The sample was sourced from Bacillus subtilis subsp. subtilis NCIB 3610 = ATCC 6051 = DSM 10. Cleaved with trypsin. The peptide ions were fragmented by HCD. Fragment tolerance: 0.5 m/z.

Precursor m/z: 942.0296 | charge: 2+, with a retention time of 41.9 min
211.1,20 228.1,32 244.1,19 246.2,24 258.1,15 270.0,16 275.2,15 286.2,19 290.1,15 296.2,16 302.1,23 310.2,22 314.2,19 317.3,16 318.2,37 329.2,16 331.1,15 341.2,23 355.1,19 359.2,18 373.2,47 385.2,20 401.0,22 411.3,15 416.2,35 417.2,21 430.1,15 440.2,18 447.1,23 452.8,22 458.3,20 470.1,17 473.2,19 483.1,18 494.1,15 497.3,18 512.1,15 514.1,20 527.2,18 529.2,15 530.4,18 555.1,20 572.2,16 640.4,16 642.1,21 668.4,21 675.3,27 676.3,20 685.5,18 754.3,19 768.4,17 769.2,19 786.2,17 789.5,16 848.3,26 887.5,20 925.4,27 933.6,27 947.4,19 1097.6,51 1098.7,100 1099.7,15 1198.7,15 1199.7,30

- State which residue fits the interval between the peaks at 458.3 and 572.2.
  With a residue mass of 114.0, asparagine (N) matches the gap of 113.9.

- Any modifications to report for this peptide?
  None.

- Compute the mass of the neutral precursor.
  In daltons, 1882.045, from (m/z − 1.00728) × 2.

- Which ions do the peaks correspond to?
  246.2 [y(2) +VK], 317.3 [y(3) +A], 416.2 [y(4) +V], 675.3 [y(7) +GSD], 887.5 [y(9) +VI], 1097.6 [y(11) +PI], 1198.7 [y(12) +T], 329.2 [b(3) +AKE], 458.3 [b(4) +E], 572.2 [b(5) +N], 685.5 [b(6) +L], 786.2 [b(7) +T], 228.1 [y(2)-H2O], 514.1 [y(5)-NH3], 440.2 [b(4)-H2O], 555.1 [b(5)-NH3], 668.4 [b(6)-NH3], 768.4 [b(7)-H2O]

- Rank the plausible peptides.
  AKEENLTPIVIGSDVAVK 99%

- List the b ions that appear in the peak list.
  b3, b4, b5, b6 and b7.

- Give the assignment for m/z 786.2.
  Assignment for m/z 786.2: b(7), i.e. the first 7 residues (AKEENLT), charge 1+.

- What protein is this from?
  Penicillin-binding protein 2B (pbpB, Q07868), residues 615 to 632 (shared; other genes: 1).